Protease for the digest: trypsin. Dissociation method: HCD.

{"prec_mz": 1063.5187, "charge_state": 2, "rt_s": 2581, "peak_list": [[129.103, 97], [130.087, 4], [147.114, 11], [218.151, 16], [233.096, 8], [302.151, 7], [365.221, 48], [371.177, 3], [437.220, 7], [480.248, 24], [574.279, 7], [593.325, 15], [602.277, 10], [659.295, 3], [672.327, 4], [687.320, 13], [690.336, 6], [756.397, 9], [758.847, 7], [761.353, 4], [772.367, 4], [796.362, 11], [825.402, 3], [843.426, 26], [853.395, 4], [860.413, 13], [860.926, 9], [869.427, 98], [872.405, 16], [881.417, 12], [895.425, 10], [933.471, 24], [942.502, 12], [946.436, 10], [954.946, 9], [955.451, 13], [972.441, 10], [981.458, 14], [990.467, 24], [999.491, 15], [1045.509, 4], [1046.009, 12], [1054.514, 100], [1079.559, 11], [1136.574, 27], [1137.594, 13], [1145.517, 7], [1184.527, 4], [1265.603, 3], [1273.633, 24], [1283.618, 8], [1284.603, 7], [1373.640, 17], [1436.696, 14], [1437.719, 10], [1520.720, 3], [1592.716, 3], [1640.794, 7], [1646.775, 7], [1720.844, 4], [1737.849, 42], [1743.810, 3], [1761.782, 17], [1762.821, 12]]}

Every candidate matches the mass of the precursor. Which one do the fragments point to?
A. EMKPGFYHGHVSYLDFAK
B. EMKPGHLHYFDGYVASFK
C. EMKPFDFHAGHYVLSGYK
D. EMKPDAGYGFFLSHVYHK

Candidate A: EMKPGFYHGHVSYLDFAK. Tally of matched b and y ions: 25 for A, 6 for B, 6 for C and 6 for D.

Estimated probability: 0.99
Fragment ions: 147.114 = y1; 218.151 = y2; 365.221 = y3; 480.248 = y4; 593.325 = y5; 756.397 = y6; 843.426 = y7; 942.502 = y8; 1079.559 = y9; 1136.574 = y10; 1273.633 = y11; 1436.696 = y12; 1640.794 = y14; 1737.849 = y15; 869.427 = y15^2+; 933.471 = y16^2+; 690.336 = b6; 853.395 = b7; 990.467 = b8; 1184.527 = b10; 1283.618 = b11; 1646.775 = b14; 1761.782 = b15; 881.417 = b15^2+; 954.946 = b16^2+; 129.103 = y1-H2O; 130.087 = y1-NH3; 825.402 = y7-H2O; 1720.844 = y15-NH3; 860.413 = y15-H2O^2+; 860.926 = y15-NH3^2+; 371.177 = b3-H2O; 672.327 = b6-H2O; 972.441 = b8-H2O; 1265.603 = b11-H2O; 758.847 = b13-NH3^2+; 1743.810 = b15-H2O; 872.405 = b15-H2O^2+; 946.436 = b16-NH3^2+; 981.458 = b17-H2O^2+; 233.096 = a2; 1054.514 = p-H2O^2+; 302.151 = internal-PGF; 602.277 = internal-PGFYH; 659.295 = internal-PGFYHG; 955.451 = b16^2+ M+1